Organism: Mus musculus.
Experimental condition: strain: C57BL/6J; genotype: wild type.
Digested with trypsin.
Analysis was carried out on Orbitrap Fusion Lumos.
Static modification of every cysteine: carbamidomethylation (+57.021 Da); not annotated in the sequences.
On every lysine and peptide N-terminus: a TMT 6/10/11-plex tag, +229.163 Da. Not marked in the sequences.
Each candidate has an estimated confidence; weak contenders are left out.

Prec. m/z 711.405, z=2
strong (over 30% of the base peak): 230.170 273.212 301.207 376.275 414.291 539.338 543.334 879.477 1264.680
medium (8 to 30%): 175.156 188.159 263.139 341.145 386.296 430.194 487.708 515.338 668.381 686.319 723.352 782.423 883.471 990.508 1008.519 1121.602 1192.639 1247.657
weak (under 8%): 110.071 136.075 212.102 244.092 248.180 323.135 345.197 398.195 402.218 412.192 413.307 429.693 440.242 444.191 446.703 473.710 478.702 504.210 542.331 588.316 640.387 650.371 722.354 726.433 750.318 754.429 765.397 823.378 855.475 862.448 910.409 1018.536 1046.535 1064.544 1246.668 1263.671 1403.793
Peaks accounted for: 376.275 y1 | 539.338 y2 | 668.381 y3 | 782.423 y4 | 879.477 y5 | 440.242 y5²⁺ | 1008.519 y6 | 1121.602 y7 | 301.207 b1 | 414.291 b2 | 543.334 b3 | 640.387 b4 | 754.429 b5 | 883.471 b6 | 1046.535 b7 | 650.371 y3-H2O | 765.397 y4-NH3 | 862.448 y5-NH3 | 990.508 y6-H2O | 273.212 a1 | 386.296 a2 | 515.338 a3 | 726.433 a5 | 855.475 a6 | 1018.536 a7 | 212.102 int. PN | 244.092 int. NE | 323.135 int. EPN-H2O | 341.145 int. EPN | 504.210 int. PNEY | 136.075 immonium Y | 230.170 whole tag
Proposed peptide: AIEPNEYK
Assignment confidence: very high, 99%
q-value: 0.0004 | Source protein: Gamma-glutamylcyclotransferase (Ggct, Q9D7X8) | Position in protein: 162-169 | Observed mass: 1420.795 Da | Stretches of unproven order: none